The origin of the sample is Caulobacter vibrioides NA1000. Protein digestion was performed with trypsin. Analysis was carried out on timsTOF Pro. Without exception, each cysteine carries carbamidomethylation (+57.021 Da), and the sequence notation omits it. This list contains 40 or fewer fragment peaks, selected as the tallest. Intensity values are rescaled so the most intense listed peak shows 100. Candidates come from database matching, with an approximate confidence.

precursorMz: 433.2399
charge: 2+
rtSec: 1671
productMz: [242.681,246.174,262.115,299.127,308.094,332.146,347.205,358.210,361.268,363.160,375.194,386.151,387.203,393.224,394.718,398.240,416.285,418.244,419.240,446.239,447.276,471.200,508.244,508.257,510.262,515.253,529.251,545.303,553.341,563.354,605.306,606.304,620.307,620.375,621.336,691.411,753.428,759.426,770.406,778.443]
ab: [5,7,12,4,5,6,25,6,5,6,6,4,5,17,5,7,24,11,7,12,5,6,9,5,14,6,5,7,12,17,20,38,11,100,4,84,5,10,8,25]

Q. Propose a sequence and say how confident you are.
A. SSAGFGLVK
Assignment confidence: 99%

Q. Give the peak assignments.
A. int(GFG) (262.115); y4 (416.285); y5 (563.354); b7 (620.307); y6 (620.375); y7 (691.411); y8 (778.443)

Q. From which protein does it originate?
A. Deoxyhypusine synthase-like protein (CC_0359, Q9AB72), residues 221 to 229.

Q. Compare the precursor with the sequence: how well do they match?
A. That is an error of -6.1 ppm, since the calculated m/z is 433.2425.

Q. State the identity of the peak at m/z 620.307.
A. The signal at m/z 620.307 corresponds to b7, namely the first 7 residues (SSAGFGL), charge 1+.

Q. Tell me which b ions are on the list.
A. b7.